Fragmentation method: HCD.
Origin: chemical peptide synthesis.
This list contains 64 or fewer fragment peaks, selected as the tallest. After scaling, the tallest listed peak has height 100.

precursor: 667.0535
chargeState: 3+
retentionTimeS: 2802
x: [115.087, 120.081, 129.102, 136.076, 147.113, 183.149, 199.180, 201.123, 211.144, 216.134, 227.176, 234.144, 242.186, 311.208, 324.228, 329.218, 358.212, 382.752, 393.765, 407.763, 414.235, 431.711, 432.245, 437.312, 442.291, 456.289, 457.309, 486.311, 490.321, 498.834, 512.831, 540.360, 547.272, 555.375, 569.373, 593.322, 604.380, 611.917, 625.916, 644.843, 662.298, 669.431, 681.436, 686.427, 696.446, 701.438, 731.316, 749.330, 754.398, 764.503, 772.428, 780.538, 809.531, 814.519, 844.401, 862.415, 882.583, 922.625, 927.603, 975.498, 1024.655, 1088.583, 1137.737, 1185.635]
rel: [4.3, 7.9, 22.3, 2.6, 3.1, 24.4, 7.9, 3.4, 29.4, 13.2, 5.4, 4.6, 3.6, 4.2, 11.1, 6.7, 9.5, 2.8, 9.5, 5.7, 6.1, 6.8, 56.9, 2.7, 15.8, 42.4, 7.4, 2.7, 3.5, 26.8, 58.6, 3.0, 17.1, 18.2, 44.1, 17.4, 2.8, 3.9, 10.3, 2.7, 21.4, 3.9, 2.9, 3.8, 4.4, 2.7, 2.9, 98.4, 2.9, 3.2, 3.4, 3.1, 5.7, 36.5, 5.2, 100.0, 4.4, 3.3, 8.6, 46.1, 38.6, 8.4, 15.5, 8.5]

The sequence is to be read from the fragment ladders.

The neutral mass calculated from the precursor m/z 667.0535 and charge 3+ is 1998.139 Da.

y series, C-terminal residue first, counted from water plus a proton (19.018):
y1 147.113: +128.095 = K
y2 234.144: +87.031 = S
y4 432.245: +198.101 = a gap that could be P + T
y5 547.272: +115.027 = D
y6 662.298: +115.026 = D
y7 749.330: +87.032 = S
y8 862.415: +113.085 = L/I
y9 975.498: +113.083 = L/I
y10 1088.583: +113.085 = L/I
y11 1185.635: +97.052 = P
From: last y ion; to: whole peptide (MH+); difference: 813.51 = an unresolved gap

b ions: N-terminus first, starting mass one proton (1.007):
b2 216.134: +215.127 = a gap that could be K + S
b3 329.218: +113.084 = L/I
b4 457.309: +128.091 = K
b? 814.519: +357.210 = an unresolved gap
b? 1024.655: +210.136 = a gap that could be L/I + P
b? 1137.737: +113.082 = L/I

So far the sequence reads {215.127}LK{357.210}PLLLSDD{198.101}SK, with masses in place of the unread parts. Leu and Ile weigh the same, so both are written L.

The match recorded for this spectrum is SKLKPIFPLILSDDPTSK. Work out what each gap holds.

SK accounts for the 215.127 gap (calc. 215.127).
PIF accounts for the 357.210 gap (calc. 357.205).
PT accounts for the 198.101 gap (calc. 198.100).
Total: 1998.140 Da calculated, 1998.139 Da from the precursor.

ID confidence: very strong
Assigned peaks: 120.081 Imm-F, 129.102 y1-18, 147.113 y1, 183.149 int. PI-28, 199.180 int. LI-28, 201.123 int. LS, 211.144 int. PI, 216.134 b2, 227.176 int. LI, 234.144 y2, 242.186 int. KL, 311.208 b3-18, 324.228 int. PLI, 329.218 b3, 358.212 int. PIF, 407.763 b7(2+), 414.235 y4-18, 431.711 y8(2+), 432.245 y4, 437.312 int. PLIL, 456.289 b8(2+), 457.309 b4, 486.311 int. KPIF, 512.831 b9(2+), 547.272 y5, 569.373 b10(2+), 593.322 y11(2+), 625.916 b11(2+), 662.298 y6, 669.431 b12(2+), 681.436 int. PIFPLI, 731.316 y7-18, 749.330 y7, 814.519 b7, 844.401 y8-18, 862.415 y8, 975.498 y9, 1024.655 b9, 1088.583 y10, 1137.737 b10, 1185.635 y11